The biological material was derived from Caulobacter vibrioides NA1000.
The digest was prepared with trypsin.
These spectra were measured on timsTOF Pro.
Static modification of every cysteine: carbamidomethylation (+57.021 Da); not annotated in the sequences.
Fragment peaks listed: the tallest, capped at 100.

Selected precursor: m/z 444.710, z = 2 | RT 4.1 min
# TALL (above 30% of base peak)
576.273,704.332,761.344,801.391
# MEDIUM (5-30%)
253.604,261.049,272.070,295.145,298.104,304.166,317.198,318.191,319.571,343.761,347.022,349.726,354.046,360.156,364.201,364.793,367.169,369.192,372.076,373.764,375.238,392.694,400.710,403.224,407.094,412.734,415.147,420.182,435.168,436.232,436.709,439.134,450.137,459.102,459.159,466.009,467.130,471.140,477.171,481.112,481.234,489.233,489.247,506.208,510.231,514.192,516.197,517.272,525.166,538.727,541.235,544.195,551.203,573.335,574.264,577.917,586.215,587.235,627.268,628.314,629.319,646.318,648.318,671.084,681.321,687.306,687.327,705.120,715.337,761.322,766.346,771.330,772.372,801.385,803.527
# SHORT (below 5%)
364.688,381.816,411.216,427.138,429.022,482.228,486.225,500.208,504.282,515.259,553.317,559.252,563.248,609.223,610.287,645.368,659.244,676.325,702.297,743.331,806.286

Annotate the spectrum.
489.25 (y4); 576.27 (y5); 704.33 (y6); 801.39 (y7); 559.25 (y5-NH3); 687.31 (y6-NH3); 510.23 (b5-H2O)

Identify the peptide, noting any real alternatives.
SPQSQGER (99%)

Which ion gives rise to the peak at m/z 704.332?
The m/z 704.332 peak is y6, meaning the last 6 residues (QSQGER), charge 1+.

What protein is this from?
Nucleotidyltransferase-like domain-containing protein (CCNA_00992, A0A0H3C579), residues 50 to 57.

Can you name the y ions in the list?
y4, y5, y6 and y7.

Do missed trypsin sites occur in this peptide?
No missed cleavages.